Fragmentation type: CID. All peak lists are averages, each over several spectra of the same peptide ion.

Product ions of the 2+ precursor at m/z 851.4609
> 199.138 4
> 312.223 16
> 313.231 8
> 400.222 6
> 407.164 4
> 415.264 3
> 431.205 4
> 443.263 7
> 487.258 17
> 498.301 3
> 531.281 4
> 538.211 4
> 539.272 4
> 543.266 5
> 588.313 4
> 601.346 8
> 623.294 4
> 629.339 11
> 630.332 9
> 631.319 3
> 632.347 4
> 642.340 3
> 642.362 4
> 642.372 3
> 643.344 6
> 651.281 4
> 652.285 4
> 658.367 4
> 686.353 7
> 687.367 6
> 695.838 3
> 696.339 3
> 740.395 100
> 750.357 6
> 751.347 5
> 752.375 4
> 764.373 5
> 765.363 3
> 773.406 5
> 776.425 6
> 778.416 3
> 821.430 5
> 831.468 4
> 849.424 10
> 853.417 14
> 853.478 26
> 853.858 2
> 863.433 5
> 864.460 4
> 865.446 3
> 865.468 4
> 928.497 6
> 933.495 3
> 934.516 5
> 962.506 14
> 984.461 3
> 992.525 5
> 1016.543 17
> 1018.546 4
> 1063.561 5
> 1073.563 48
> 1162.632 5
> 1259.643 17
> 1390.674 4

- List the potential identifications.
  VVLMWGYLPGVSPQR
Conf.: high
Not ruled out: -

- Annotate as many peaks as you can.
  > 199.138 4 [b2]
> 312.223 16 [b3]
> 313.231 8 [b3 13C]
> 400.222 6 [y3]
> 407.164 4 [WGY internal]
> 415.264 3 [a4]
> 431.205 4 [LMW internal]
> 443.263 7 [b4]
> 487.258 17 [y4]
> 498.301 3 [?]
> 531.281 4 [?]
> 538.211 4 [MWGY internal]
> 539.272 4 [?]
> 543.266 5 [?]
> 588.313 4 [?]
> 601.346 8 [a5]
> 623.294 4 [?]
> 629.339 11 [b5]
> 630.332 9 [y11++]
> 631.319 3 [?]
> 632.347 4 [?]
> 642.340 3 [?]
> 642.362 4 [?]
> 642.372 3 [?]
> 643.344 6 [y6]
> 651.281 4 [?]
> 652.285 4 [?]
> 658.367 4 [a6]
> 686.353 7 [b6]
> 687.367 6 [b6 13C]
> 695.838 3 [y12++]
> 696.339 3 [y12++ 13C]
> 740.395 100 [y7]
> 750.357 6 [?]
> 751.347 5 [?]
> 752.375 4 [y13++]
> 764.373 5 [?]
> 765.363 3 [?]
> 773.406 5 [?]
> 776.425 6 [?]
> 778.416 3 [?]
> 821.430 5 [a7]
> 831.468 4 [?]
> 849.424 10 [b7]
> 853.417 14 [?]
> 853.478 26 [y8]
> 853.858 2 [?]
> 863.433 5 [?]
> 864.460 4 [?]
> 865.446 3 [?]
> 865.468 4 [?]
> 928.497 6 [?]
> 933.495 3 [?]
> 934.516 5 [a8]
> 962.506 14 [b8]
> 984.461 3 [?]
> 992.525 5 [?]
> 1016.543 17 [y9]
> 1018.546 4 [?]
> 1063.561 5 [?]
> 1073.563 48 [y10]
> 1162.632 5 [?]
> 1259.643 17 [y11]
> 1390.674 4 [y12]

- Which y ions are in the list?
  y3, y4, y6, y7, y8, y9, y10, y11, y12 and y13.

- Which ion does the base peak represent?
  The peak at m/z 740.395 belongs to y7, i.e. the last 7 residues (PGVSPQR), charge 1+.

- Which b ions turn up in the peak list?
  b2, b3, b4, b5, b6, b7 and b8.

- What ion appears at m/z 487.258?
  The signal at m/z 487.258 is annotated y4: the last 4 residues (SPQR), charge 1+.